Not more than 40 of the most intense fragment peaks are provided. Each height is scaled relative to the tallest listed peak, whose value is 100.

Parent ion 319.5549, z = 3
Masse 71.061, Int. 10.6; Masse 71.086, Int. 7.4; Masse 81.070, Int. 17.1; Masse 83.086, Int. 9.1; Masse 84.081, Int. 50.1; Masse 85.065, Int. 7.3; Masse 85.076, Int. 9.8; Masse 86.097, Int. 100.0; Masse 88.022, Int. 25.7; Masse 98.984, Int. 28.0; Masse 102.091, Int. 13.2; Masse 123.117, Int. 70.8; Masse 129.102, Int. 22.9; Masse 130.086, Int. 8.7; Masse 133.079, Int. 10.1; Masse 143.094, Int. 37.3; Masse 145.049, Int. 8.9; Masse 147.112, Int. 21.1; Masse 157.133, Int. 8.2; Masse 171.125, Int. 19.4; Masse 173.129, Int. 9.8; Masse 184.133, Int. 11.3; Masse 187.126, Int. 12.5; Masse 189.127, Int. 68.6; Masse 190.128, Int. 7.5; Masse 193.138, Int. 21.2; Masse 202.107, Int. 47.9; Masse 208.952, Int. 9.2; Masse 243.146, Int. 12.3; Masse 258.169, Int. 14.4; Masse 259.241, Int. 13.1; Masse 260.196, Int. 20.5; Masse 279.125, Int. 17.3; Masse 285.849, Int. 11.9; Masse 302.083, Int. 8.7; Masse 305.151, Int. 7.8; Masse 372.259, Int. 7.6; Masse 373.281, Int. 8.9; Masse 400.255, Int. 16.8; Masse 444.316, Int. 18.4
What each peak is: {"y1 +K": 147.11, "y2 +L": 260.20, "y3 +L": 373.28, "y4 +A": 444.32, "b4": 400.26, "y1-H2O": 129.10, "y1-NH3": 130.09, "a4": 372.26, "imm. K-NH3": 84.08, "imm. L/I": 86.10}
Leading candidate: KISALALLK
Confidence in the match: highly likely
Competing matches: none close
Calculated mass: 955.6430 Da | Precursor mass error: -0.1 ppm | Intensity explained: 33% | Backbone bonds with an ion: 5 of 8 | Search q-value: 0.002 | Organism: Homo sapiens | Order not fixed by the main ion series: K1-A4

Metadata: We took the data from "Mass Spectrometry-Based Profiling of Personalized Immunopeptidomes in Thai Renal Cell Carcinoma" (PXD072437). Sample origin: Homo sapiens. Immunopeptidomes of renal cell carcinoma tumours from 13 patients were profiled to find tumour-specific HLA class I ligands and neoantigens. Patient exome sequencing gave personalised protein databases. Peptides were identified by database search and de novo sequencing, and each tumour's peptides were fractionated and run as a fraction series. The sample: material: kidney tumour tissue; clinical group: renal cell carcinoma; extract: HLA class I immunopeptides (W6/32 immunoprecipitation); fraction: 5. Digestion enzyme: none used. For these measurements the instrument was Q Exactive HF.